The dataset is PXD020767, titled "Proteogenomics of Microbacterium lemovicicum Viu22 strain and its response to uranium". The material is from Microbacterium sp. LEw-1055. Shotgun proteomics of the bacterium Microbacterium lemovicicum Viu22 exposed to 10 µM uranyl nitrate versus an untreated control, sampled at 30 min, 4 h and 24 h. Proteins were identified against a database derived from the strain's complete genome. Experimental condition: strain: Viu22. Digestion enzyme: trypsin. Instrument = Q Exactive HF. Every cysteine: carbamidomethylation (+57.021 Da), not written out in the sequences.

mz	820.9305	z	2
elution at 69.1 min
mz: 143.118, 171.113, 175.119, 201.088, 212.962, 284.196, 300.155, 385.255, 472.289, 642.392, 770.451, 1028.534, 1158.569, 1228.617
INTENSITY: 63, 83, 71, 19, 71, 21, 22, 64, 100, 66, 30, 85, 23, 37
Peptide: LGLEAEEEQAVSPIR [firm]
Modified residues: none
Theoretical neutral mass: 1639.8417 Da
Precursor mass error: +2.9 ppm
Bonds covered: 9 of 14
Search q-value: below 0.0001
Measured neutral mass: 1639.846 Da
Order not shown by the fragments: L1-G2, A5-E6, A10-V11, P13-I14
Matched peaks: {"a2": 143.118, "b2": 171.113, "y1": 175.119, "internal EA": 201.088, "b3": 284.196, "internal GLE": 300.155, "y3": 385.255, "y4": 472.289, "y6": 642.392, "y7": 770.451, "y9": 1028.534, "y11": 1228.617}